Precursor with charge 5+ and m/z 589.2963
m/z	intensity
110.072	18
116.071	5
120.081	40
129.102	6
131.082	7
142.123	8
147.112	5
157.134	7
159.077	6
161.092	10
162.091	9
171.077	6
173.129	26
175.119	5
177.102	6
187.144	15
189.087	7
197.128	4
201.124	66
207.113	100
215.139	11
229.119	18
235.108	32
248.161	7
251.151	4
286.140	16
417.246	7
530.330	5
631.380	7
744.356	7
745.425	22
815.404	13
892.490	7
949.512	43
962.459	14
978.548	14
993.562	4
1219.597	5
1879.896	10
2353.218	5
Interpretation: SFLTSAETLIHGDLHTGSIFASE[+14.0157]HETK, 0.20; alternatively SFLTSAETLIHGDLHTGSIFASEHE[+14.0157]TK, 0.20
Localization is not certain.
Neutral mass: 2941.445 Da
Annotation, assuming the first: 110.07 Imm-H | 116.07 y2-NH3^2 | 120.08 Imm-F | 129.10 y1-H2O | 131.08 int. SA-CO | 147.11 y1 | 159.08 int. SA | 161.09 int. TS-CO | 171.08 int. TS-H2O | 173.13 int. SI-CO | 187.14 int. LT-CO | 189.09 int. TS | 197.13 int. LT-H2O | 201.12 int. SI | 207.11 a2 | 215.14 int. LT | 229.12 int. DL | 235.11 b2 | 248.16 y2 | 251.15 int. IH | 286.14 int. GDL | 744.36 y6 | 962.46 y8 | 1219.60 y11 | 1879.90 y17

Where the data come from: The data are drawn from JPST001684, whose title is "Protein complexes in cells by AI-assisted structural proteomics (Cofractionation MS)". The biological material was derived from Bacillus subtilis subsp. subtilis str. 168. Sample conditions: strain: 168. Peptides were produced with trypsin as the protease. Data acquired on Q Exactive.